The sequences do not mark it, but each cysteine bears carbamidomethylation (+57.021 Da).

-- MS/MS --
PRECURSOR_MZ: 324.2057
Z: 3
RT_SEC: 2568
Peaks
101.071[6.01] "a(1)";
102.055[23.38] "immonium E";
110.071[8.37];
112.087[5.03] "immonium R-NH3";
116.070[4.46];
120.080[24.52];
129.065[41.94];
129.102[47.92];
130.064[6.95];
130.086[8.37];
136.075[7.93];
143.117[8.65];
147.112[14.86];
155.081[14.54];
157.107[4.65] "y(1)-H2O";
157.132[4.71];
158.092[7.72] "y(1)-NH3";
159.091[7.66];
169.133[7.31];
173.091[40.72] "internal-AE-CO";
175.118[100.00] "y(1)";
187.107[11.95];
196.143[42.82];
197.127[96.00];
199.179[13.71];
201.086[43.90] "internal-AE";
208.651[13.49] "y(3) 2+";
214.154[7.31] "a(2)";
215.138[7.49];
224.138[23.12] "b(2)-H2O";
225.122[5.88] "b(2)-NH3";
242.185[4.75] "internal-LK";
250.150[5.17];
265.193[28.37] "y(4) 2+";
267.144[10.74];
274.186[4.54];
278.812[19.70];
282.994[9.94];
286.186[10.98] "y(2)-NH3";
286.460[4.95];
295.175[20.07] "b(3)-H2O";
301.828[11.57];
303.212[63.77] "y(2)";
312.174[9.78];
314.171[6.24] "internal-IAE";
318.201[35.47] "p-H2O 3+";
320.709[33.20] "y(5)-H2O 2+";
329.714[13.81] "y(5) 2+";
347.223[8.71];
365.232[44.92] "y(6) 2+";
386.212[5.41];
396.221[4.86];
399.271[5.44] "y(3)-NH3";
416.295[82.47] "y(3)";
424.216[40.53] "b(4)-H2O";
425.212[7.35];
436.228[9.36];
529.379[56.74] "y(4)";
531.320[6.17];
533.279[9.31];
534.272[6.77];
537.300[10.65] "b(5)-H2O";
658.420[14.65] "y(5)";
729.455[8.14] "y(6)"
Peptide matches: {"QIAEILKR": 0.99}
PTMs: none
Chemical formula: C43H79N13O12
Mass error: -1.9 ppm
Matched intensity: 60%
Bonds covered: 6 of 7
Order not shown by the fragments: Q1-I2

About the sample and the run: The sample was digested using trypsin. Fragmentation: HCD; instrument: Q Exactive.